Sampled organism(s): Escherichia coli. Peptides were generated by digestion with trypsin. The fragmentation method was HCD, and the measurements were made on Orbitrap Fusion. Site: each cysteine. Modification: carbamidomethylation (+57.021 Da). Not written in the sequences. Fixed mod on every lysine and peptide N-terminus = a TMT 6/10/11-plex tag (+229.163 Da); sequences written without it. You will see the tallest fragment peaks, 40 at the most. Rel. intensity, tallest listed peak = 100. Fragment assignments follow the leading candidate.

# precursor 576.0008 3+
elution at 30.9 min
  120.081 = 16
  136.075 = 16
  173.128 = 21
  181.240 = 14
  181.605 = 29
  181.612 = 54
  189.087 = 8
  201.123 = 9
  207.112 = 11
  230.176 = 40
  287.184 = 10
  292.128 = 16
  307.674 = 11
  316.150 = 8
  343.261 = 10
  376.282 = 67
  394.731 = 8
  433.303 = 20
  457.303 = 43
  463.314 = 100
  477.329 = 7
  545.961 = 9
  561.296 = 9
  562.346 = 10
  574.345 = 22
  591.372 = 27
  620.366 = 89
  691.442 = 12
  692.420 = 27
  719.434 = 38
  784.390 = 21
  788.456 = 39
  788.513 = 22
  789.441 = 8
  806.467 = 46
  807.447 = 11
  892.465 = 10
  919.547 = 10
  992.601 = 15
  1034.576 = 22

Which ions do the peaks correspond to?
463.314 → y2
620.366 → b3
376.282 → y1
806.467 → b5
457.303 → b2
788.456 → b5-H2O
719.434 → b4
692.420 → y4
591.372 → y3
574.345 → y3-NH3
1034.576 → b7
173.128 → SL-CO internal
136.075 → imm(Y)
691.442 → a4
807.447 → y5
343.261 → b1
287.184 → y3-H2O++
919.547 → b6
201.123 → SL internal
789.441 → b5-NH3

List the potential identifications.
1. LNYVSLDTQSK (99%)